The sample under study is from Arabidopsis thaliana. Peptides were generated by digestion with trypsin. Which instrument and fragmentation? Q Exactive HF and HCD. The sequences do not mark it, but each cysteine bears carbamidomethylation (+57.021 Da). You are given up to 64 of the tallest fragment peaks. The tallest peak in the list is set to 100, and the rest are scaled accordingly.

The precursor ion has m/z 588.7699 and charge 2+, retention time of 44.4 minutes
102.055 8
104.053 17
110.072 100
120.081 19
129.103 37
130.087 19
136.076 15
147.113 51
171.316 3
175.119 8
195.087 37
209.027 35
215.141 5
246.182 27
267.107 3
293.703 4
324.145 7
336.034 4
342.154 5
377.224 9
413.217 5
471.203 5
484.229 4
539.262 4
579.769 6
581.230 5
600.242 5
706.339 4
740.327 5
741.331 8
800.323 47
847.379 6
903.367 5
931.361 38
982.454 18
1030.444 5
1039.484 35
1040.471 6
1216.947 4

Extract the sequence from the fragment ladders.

Neutral precursor mass: 1175.525 Da, from m/z 588.7699 at charge 2+.

y ions read from the C-terminal end; the starting point is water plus a proton (19.018):
y1 147.113: +128.095 = K
y2 246.182: +99.069 = V
y3 377.224: +131.042 = M
y? 706.339: +329.115 = an unresolved gap
y? 982.454: +276.115 = a gap that may be E + F (this step gives no order)
y? 1039.484: +57.030 = G
Subtracting the last y ion from MH+: 137.05 = H

From a start of one proton (1.007), the b ions read from the N-terminal end:
b2 195.087: +194.080 = a gap that may be G + H (this step gives no order)
b3 342.154: +147.067 = F
b4 471.203: +129.049 = E
b5 600.242: +129.039 = E
b7 800.323: +200.081 = a gap that may be A + E (this step gives no order)
b8 931.361: +131.038 = M
b9 1030.444: +99.083 = V
End of the b ladder to MH+ - H2O: 128.08 = K

Reading, N- to C-terminus: HGFEE[gap 200.081]MVK (unresolved stretches are given as masses).

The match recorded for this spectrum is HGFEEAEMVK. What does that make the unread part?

AE accounts for the 200.081 gap (calc. 200.080).
Total: 1175.528 Da calculated, 1175.525 Da from the precursor.

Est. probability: 0.99
Peak labels:
| m/z | ion |
|---|---|
| 102.055 | immonium E |
| 104.053 | immonium M |
| 110.072 | immonium H |
| 120.081 | immonium F |
| 129.103 | y_1-H2O+ |
| 130.087 | y_1-NH3+ |
| 147.113 | y_1+ |
| 195.087 | b_2+ |
| 246.182 | y_2+ |
| 324.145 | b_3-H2O+ |
| 342.154 | b_3+ |
| 377.224 | y_3+ |
| 471.203 | b_4+ |
| 579.769 | precursor-H2O++ |
| 600.242 | b_5+ |
| 706.339 | y_6+ |
| 800.323 | b_7+ |
| 903.367 | a_8+ |
| 931.361 | b_8+ |
| 982.454 | y_8+ |
| 1030.444 | b_9+ |
| 1039.484 | y_9+ |